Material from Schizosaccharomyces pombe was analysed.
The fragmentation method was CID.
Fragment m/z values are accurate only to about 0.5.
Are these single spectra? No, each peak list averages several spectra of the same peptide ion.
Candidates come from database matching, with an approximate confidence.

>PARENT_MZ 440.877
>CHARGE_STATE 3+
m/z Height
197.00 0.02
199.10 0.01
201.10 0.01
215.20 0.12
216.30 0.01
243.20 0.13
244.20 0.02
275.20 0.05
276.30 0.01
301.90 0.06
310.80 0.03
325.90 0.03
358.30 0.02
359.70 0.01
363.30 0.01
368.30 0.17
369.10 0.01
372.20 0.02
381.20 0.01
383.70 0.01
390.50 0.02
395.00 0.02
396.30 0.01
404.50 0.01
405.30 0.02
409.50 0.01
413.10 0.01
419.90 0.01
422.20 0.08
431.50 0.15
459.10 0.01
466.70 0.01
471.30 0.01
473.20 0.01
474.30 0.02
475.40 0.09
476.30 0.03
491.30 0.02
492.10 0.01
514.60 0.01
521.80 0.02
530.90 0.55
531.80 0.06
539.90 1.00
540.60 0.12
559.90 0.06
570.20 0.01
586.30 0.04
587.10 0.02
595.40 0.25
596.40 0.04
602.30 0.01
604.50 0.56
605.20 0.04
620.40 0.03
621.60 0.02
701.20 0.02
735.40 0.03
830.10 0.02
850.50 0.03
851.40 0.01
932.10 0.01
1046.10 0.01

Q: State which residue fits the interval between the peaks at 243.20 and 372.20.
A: The peaks are 129.00 apart, matching glutamate (E) with residue mass 129.04.

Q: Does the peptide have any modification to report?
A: No, none to report.

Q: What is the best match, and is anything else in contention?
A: IEEVDDESEKK (0.99)

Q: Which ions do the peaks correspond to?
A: 215.20 a2; 243.20 b2; 275.20 y2; 301.90 y5-H2O++; 310.80 y5++; 368.30 y6++; 372.20 b3; 474.30 y4-NH3; 475.40 y8++; 491.30 y4; 530.90 y9-H2O++; 539.90 y9++; 586.30 b5; 595.40 y10-H2O++; 604.50 y10++; 620.40 y5; 735.40 y6; 850.50 y7; 851.40 y7 M+1

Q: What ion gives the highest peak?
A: It is y9++ at m/z 539.90: the last 9 residues (EVDDESEKK), charge 2+.

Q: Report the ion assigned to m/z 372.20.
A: The peak at m/z 372.20 is the ion b3, which here means the first 3 residues (IEE), charge 1+.

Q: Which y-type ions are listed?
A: y2, y4, y5, y6, y7, y8, y9 and y10.

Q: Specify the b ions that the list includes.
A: b2, b3 and b5.